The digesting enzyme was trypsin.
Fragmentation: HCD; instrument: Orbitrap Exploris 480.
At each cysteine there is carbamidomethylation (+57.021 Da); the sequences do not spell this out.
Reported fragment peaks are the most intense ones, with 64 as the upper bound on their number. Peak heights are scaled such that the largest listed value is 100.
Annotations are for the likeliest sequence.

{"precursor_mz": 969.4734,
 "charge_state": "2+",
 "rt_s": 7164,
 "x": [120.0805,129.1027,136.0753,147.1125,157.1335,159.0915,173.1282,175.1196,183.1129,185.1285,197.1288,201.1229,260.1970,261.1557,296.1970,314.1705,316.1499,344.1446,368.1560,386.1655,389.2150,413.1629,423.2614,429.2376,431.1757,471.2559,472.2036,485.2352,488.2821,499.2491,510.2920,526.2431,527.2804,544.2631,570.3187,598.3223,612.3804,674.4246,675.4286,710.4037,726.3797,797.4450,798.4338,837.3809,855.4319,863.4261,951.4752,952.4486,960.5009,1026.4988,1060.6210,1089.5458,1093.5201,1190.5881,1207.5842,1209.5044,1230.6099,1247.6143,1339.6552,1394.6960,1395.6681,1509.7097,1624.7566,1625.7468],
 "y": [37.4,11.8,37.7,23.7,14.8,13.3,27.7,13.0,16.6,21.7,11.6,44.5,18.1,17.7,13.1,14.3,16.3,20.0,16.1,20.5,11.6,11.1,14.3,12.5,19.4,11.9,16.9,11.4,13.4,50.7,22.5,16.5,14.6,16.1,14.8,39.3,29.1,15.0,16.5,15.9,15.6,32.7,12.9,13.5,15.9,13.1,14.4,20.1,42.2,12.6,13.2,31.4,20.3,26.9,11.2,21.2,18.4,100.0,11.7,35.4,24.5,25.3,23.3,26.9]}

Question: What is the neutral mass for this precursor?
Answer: 1936.932 Da = 2 × (m/z − 1.00728).

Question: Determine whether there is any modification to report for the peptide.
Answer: None to report.

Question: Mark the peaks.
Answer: y1 = 147.1125; y2 = 260.1970; y3 = 423.2614; y4 = 510.2920; y6 = 710.4037; y7 = 797.4450; y8 = 960.5009; y9 = 1089.5458; y10 = 1190.5881; y11 = 1247.6143; y12 = 1394.6960; y13 = 1509.7097; y14 = 1624.7566; b2 = 201.1229; b4 = 429.2376; b5 = 544.2631; y1-H2O = 129.1027; y11-NH3 = 1230.6099; b2-H2O = 183.1129; b3-H2O = 296.1970; b5-H2O = 526.2431; a2 = 173.1282; internal SLD = 316.1499; internal LDD = 344.1446; internal SLDD = 431.1757; imm(F) = 120.0805; imm(Y) = 136.0753; y14 13C = 1625.7468

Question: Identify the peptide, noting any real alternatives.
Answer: ISLDDFGTEYSSLSYLK (almost certain)

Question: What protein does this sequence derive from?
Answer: GGDEF/EAL sensory box protein (RL3088, Q1MEQ0, Rhizobium johnstonii), residues 441 to 457 (other genes whose proteins hold it: 18).

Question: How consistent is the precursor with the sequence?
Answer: A theoretical m/z of 969.4726 puts the error at +0.9 ppm.